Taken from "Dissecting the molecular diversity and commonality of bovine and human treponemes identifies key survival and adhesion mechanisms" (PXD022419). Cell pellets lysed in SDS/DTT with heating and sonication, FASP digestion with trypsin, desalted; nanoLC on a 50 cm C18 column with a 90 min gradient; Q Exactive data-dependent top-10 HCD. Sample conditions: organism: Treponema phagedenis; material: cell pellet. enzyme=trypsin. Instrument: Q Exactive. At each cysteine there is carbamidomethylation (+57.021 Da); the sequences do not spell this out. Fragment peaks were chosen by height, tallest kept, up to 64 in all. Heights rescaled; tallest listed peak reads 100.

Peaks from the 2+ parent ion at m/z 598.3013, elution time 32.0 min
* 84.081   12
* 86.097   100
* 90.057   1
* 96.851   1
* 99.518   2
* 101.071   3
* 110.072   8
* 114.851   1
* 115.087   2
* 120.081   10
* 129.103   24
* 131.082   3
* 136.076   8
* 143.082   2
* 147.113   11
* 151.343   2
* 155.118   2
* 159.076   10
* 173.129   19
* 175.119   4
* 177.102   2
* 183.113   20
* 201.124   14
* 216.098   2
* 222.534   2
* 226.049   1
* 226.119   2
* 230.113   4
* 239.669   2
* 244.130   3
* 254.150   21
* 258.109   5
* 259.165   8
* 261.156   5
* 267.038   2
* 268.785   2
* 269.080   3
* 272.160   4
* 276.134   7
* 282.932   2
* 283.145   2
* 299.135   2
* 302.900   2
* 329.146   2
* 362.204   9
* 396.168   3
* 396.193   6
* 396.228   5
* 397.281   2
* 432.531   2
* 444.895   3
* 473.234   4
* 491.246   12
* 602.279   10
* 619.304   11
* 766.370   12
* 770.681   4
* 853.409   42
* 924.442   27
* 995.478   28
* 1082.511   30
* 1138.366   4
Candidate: ISAASFQETNK, probability 0.99
Molecular formula: C51H82N14O19
Calculated monoisotopic mass: 1194.5881 Da
Cleavages seen: 10 of 10
Protein: DNA-directed RNA polymerase subunit beta' (rpoC, A0AAE6M8H3)
Location: 1324-1334
Precursor neutral mass: 1194.588 Da
Cleavage: one end was not made by the enzyme
Explained peaks:
84.081 → Imm-K-NH3
86.097 → Imm-L/I
101.071 → Imm-Q
115.087 → int AA-CO
120.081 → Imm-F
129.103 → y1-H2O
131.082 → int SA-CO
143.082 → int AA
147.113 → y1
159.076 → int SA
173.129 → a2
183.113 → b2-H2O
201.124 → b2
216.098 → int TN
230.113 → int SAA
244.130 → y2-NH3
254.150 → b3-H2O
258.109 → int QE
261.156 → y2
272.160 → b3
276.134 → int FQ
362.204 → y3
473.234 → y4-H2O
491.246 → y4
602.279 → y5-NH3
619.304 → y5
766.370 → y6
853.409 → y7
924.442 → y8
995.478 → y9
1082.511 → y10